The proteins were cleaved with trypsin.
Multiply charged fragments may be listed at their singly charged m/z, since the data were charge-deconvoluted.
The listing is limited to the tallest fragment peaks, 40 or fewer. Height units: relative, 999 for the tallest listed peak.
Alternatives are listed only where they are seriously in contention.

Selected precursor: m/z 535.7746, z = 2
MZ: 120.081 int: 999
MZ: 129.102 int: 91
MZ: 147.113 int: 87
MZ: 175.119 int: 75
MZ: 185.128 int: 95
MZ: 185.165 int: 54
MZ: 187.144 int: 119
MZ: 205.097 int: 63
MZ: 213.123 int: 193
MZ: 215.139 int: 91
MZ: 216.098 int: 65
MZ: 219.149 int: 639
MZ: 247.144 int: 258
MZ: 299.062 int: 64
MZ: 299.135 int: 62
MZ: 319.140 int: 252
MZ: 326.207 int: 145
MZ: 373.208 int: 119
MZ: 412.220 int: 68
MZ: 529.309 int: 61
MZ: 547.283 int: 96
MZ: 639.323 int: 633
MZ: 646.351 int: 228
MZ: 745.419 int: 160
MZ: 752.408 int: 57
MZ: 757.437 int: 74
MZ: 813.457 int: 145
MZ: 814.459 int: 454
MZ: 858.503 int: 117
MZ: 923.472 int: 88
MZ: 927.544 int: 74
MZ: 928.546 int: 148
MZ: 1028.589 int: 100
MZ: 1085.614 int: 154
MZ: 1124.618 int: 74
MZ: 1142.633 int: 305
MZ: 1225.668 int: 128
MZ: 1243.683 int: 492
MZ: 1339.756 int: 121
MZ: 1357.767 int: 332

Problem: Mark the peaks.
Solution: [(175.119, "y_1"), (639.323, "y_5"), (752.408, "y_6"), (923.472, "y_8"), (205.097, "b_2"), (319.140, "b_3"), (120.081, "imm(F)")]

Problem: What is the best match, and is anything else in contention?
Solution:
1. FGNLPYGFR (99%)

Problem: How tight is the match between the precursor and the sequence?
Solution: We calculate m/z 535.7745, so the error is +0.1 ppm.